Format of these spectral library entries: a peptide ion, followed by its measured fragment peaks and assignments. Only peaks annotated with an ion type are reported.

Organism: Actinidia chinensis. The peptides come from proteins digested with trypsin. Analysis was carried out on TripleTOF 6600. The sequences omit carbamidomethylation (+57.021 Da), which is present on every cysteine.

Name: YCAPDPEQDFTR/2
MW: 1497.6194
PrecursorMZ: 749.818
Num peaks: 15
136.074 103 immonium Y
296.104 69 a2+
324.100 216 b2+
395.140 160 b3+
423.240 20 y3+
538.256 25 y4+
552.749 108 y9++
607.221 54 b5+
666.320 44 y5+
833.316 15 b7+
875.383 15 y7-NH3+
892.412 566 y7+
1007.431 92 y8+
1104.495 999 y9+
1175.526 428 y10+
Reliability: 99%

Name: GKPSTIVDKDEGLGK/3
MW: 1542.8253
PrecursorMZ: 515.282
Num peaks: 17
129.102 238 y1-H2O+
169.100 35 b2-NH3+
186.123 141 b2+
204.137 12 y2+
453.577 35 y13+++
503.282 33 y5+
618.312 23 y6+
631.333 27 y12++
798.448 12 b8+
861.435 31 y8+
960.500 31 y9+
1073.592 12 y10+
1174.612 12 y11+
1261.677 12 y12+
1322.695 12 b13-H2O+
1340.695 12 b13+
1358.714 999 y13+
Reliability: 99%

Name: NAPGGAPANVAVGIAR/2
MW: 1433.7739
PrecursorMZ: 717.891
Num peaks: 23
155.080 31 PG internal
158.093 36 a2+
186.089 15 b2+
212.104 46 PGG internal
255.147 26 a3+
283.143 134 b3+
380.153 21 b5-NH3+
416.264 21 y4+
440.225 15 a6+
451.192 36 b6-NH3+
468.223 31 b6+
484.284 21 y10++
586.364 36 y6+
625.354 999 y14++
685.438 21 y7+
708.899 31 parent-H2O++
832.396 15 b10-NH3+
870.507 15 y9+
967.567 545 y10+
1095.622 52 y12+
1152.646 67 y13+
1249.695 119 y14+
1320.761 15 y15+
Reliability: 99%

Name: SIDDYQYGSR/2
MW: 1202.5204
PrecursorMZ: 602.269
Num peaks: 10
136.074 36 immonium Y
173.128 417 a2+
201.124 91 b2+
319.175 128 y3+
482.233 200 y4+
610.306 128 y5+
773.351 146 y6+
888.398 109 y7+
985.394 60 y8-H2O+
1003.415 999 y8+
Reliability: 99%